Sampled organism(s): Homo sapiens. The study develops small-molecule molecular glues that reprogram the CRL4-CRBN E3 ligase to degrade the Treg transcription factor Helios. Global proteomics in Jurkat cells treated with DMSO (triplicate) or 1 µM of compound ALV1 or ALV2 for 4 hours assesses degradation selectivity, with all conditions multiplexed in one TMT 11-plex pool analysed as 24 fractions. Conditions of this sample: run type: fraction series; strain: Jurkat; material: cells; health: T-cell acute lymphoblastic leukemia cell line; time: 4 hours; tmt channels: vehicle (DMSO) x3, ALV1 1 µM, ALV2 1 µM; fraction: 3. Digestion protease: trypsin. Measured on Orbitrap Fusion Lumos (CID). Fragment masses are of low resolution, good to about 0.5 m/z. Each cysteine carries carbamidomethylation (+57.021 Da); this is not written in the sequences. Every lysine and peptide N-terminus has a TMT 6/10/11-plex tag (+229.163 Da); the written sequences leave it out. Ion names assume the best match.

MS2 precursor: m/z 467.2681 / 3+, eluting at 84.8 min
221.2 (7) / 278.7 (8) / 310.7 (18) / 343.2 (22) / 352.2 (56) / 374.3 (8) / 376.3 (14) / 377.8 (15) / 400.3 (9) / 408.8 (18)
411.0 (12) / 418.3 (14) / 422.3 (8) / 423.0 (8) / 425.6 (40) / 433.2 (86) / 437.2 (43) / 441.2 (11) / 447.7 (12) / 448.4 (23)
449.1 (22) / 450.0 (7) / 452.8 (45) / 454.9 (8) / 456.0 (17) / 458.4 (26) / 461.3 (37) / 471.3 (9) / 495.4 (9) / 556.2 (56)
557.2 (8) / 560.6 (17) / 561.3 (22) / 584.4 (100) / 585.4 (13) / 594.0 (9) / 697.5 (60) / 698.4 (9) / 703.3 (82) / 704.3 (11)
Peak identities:
  441.2 y3
  221.2 y3^2
  556.2 y4
  278.7 y4^2
  703.3 y5
  352.2 y5^2
  408.8 y6^2
  310.7 y7^3
  400.3 b2
  471.3 b3
  584.4 b4
  697.5 b5
  423.0 b6^2
  461.3 p-18^3
  557.2 y4 M+1
  585.4 b4 M+1
  698.4 b5 M+1
  704.3 y5 M+1
Top hit: GIALIFN[Deamidated]HER - 0.98
Chemical formula: C61[13C]4H103N16[15N]O17
Calculated monoisotopic mass: 1398.7822 Da
Precursor mass error: +0.2 ppm
Intensity explained: 52%
Species: Homo sapiens
Residues the ladder does not order: G1-I2, H8-R10